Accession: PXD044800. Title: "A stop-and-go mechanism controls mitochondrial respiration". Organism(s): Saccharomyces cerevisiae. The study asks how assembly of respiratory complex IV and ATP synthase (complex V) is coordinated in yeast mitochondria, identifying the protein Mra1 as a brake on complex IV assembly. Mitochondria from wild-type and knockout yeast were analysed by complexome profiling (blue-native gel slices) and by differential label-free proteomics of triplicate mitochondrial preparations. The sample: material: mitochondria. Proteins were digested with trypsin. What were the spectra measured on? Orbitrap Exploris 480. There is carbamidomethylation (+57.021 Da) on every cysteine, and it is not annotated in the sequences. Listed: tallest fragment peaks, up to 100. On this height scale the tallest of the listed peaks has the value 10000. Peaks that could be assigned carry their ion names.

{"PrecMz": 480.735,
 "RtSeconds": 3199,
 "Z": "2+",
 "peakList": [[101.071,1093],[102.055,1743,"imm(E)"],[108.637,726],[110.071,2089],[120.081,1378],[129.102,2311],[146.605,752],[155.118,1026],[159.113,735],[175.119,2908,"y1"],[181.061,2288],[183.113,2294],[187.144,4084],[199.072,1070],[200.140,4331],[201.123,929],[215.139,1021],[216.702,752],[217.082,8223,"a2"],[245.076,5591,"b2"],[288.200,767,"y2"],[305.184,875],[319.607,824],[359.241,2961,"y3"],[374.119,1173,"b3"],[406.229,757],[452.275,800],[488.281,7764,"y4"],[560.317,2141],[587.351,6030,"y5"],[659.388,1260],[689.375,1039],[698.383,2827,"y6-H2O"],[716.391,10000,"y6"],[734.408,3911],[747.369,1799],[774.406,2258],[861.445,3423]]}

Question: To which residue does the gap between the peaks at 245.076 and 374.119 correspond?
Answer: The two peaks differ by 129.043; this matches glutamate (E), residue mass 129.043.

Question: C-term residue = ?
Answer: Arginine [R].

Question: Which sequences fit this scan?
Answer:
- DEEVEAIR	near certain, 99%

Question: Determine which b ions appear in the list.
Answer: b2 and b3.

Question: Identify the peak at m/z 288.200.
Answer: The signal at m/z 288.200 corresponds to y2, namely the last 2 residues (IR), charge 1+.

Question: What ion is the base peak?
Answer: The peak at m/z 716.391 comes from y6, that is, the last 6 residues (EVEAIR), charge 1+.